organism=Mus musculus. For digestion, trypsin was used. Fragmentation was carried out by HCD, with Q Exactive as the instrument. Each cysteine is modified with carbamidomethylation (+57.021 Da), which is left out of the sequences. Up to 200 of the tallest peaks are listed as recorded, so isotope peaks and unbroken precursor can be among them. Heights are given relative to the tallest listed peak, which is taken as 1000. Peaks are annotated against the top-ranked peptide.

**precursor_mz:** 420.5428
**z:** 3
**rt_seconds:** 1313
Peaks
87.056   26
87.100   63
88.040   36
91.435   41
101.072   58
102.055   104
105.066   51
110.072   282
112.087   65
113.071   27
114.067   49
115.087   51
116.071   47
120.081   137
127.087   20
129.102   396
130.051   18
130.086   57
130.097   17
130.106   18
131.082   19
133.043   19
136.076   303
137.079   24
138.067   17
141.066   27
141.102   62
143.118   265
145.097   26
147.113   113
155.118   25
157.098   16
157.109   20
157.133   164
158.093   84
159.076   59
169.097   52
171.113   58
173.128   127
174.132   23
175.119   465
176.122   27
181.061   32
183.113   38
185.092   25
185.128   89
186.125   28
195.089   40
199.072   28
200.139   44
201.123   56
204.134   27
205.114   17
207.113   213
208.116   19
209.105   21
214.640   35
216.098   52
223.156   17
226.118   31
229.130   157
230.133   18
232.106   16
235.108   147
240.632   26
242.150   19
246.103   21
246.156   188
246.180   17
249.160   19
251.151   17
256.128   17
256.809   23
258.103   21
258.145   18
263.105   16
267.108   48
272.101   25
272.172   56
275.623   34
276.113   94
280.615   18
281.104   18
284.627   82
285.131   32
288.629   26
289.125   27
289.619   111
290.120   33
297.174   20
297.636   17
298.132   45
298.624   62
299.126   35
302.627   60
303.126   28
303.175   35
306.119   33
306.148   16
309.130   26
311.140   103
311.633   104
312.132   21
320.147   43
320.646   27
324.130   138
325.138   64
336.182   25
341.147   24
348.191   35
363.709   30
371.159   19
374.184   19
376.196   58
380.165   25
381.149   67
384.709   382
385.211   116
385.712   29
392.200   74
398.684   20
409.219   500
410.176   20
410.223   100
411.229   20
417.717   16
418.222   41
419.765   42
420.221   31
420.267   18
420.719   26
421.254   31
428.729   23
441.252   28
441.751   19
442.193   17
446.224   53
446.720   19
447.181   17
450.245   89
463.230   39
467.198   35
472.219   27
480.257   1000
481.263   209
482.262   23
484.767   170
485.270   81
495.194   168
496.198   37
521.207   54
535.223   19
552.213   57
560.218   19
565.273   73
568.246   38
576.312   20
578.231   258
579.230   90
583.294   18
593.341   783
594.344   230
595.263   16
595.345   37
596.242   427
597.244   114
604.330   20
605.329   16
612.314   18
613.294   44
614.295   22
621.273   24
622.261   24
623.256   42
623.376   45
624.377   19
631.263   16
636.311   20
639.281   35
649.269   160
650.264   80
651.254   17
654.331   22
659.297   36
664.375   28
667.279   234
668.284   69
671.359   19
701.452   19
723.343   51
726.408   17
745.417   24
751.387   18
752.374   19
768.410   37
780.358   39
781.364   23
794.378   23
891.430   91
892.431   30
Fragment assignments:
y1 +R: 175.119
y2 +A: 246.156
y3 +Y: 409.219
y3^2: 205.114
y4 +A: 480.257
y4^2: 240.632
y5 +L: 593.341
y5^2: 297.174
y6 +A: 664.375
b3 +DAH: 324.130
b4 +G: 381.149
b5 +N: 495.194
b6 +T: 596.242
b6^2: 298.624
b7 +A: 667.279
b8 +L: 780.358
y1-H2O: 157.109
y1-NH3: 158.093
y2-NH3: 229.130
y4-NH3: 463.230
y5-NH3: 576.312
b3-H2O: 306.119
b6-H2O: 578.231
b6-H2O^2: 289.619
b7-H2O: 649.269
b7-H2O^2: 325.138
a1: 88.040
a2: 159.076
a5: 467.198
a6: 568.246
a7: 639.281
int. AL-CO: 157.133
int. AL: 185.128
int. HG: 195.089
int. AY-CO: 207.113
int. AH: 209.105
int. NT: 216.098
int. AY: 235.108
int. HGN: 309.130
int. LAY: 348.191
int. AHGN: 380.165
int. HGNT: 410.176
imm N: 87.056
imm H: 110.072
imm R-NH3: 112.087
imm Y: 136.076
imm Y iso1: 137.079
y1 iso1: 176.122
int. AY-CO iso1: 208.116
y2-NH3 iso1: 230.133
b6-H2O^2 iso1: 290.120
b6^2 iso1: 299.126
y3 iso1: 410.223
y3 iso2: 411.229
y4 iso1: 481.263
y4 iso2: 482.262
b5 iso1: 496.198
b6-H2O iso1: 579.230
y5 iso1: 594.344
y5 iso2: 595.345
b6 iso1: 597.244
b7 iso1: 668.284
b8 iso1: 781.364
Sequence: DAHGNTALAYAR [0.99]
Modifications: none
Elemental formula: C53H82N18O18
Monoisotopic mass: 1258.6054 Da
Precursor mass error: +0.9 ppm
Matched intensity: 56%
Bonds covered: 9 of 11
Organism: Mus musculus
Stretches of unproven order: D1-H3